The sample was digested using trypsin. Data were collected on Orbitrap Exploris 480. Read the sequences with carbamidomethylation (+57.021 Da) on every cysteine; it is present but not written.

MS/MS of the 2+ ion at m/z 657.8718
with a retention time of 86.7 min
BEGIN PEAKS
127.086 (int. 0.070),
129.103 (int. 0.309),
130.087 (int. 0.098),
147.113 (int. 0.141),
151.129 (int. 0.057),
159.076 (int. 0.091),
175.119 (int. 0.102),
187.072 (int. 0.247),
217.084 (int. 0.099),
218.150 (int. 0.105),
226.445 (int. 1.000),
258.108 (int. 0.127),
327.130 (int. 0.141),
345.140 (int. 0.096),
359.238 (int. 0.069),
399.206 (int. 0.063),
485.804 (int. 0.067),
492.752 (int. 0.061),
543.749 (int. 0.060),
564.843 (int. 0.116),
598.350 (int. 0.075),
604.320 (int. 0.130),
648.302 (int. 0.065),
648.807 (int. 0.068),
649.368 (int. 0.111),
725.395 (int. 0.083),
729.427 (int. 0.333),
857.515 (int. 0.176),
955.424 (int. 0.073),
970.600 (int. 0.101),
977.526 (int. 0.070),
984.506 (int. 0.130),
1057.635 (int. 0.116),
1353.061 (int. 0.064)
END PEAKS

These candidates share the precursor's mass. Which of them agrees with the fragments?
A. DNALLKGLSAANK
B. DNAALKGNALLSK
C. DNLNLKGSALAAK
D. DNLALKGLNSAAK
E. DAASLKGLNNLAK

Which one? E, DAASLKGLNNLAK. How many b and y ions match? 1 for A, 1 for B, 2 for C, 2 for D and 13 for E.

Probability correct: 99%
Assigned peaks:
147.113,y1
218.150,y2
729.427,y7
857.515,y8
970.600,y9
485.804,y9++
1057.635,y10
564.843,y11++
187.072,b2
258.108,b3
345.140,b4
984.506,b10
492.752,b10++
129.103,y1-H2O
130.087,y1-NH3
327.130,b4-H2O
159.076,a2
649.368,precursor-NH3++